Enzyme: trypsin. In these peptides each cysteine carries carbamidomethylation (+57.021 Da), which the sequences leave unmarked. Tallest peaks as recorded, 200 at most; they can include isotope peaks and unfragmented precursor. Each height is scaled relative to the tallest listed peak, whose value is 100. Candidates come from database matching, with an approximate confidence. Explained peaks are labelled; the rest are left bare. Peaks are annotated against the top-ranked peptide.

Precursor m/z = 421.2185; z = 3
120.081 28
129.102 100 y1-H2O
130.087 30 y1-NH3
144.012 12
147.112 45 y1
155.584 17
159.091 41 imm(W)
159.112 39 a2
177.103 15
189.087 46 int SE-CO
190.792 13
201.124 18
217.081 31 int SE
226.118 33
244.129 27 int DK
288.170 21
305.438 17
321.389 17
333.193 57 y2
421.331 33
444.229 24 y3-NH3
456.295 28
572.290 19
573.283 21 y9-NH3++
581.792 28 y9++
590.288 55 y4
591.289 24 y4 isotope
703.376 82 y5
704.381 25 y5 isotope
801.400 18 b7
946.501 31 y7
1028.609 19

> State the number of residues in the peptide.
10 amino acid residues.

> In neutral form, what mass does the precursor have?
1260.634 Da [(m/z − 1.00728) × 3].

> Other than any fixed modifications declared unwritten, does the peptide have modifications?
No modification to report.

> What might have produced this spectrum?
VSEDKIEQWK
Probability: 99%

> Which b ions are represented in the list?
b7.

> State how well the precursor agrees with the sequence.
The m/z should be 421.2189 in theory, so the error is -1.1 ppm.

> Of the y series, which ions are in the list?
y1, y2, y4, y5, y7 and y9.

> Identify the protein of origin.
Prephenate dehydrogenase [NADP(+)] (TYR1, P20049), residues 2 to 11.